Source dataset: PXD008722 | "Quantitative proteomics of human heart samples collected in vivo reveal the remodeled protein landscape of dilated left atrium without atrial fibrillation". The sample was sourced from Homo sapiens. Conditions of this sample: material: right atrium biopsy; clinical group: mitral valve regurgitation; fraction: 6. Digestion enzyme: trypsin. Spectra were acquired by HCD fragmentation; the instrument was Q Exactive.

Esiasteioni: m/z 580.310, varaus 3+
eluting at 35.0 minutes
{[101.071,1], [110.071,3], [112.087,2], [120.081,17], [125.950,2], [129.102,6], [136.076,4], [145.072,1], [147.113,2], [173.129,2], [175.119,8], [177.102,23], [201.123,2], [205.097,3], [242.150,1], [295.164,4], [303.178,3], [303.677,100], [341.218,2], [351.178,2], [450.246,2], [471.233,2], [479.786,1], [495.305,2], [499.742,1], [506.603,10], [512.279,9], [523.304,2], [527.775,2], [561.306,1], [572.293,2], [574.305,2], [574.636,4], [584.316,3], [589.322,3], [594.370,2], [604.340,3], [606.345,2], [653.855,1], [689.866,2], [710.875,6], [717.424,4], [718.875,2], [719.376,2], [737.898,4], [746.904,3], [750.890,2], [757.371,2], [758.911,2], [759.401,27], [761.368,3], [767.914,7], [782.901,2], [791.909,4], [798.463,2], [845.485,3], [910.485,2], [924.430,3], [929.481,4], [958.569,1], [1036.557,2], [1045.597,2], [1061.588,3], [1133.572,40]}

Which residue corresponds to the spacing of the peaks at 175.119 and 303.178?
Observed difference: 128.059. Matching residue: glutamine (Q). Residue mass: 128.059.

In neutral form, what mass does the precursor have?
Applying (m/z − 1.00728) × 3 yields 1737.908 Da.

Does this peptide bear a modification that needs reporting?
Nope.

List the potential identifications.
  GFPNRILYGDFRQR 0.99

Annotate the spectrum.
101.071 -> imm(Q); 112.087 -> imm(R-NH3); 120.081 -> imm(F); 136.076 -> imm(Y); 175.119 -> y1; 177.102 -> a2; 205.097 -> b2; 295.164 -> y4-NH3++; 303.178 -> y2; 303.677 -> y4++; 471.233 -> y7++; 512.279 -> y12+++; 527.775 -> y8++; 572.293 -> b5; 574.305 -> parent-H2O+++; 574.636 -> parent-NH3+++; 584.316 -> y9++; 589.322 -> y4-NH3; 594.370 -> int(PNRIL); 606.345 -> y4; 653.855 -> y10-NH3++; 710.875 -> y11-NH3++; 718.875 -> b12++; 719.376 -> b12++ M+1; 758.911 -> y12-H2O++; 759.401 -> y12-NH3++; 761.368 -> y6-NH3; 767.914 -> y12++; 782.901 -> b13++; 798.463 -> b7; 924.430 -> y7-NH3; 1133.572 -> b10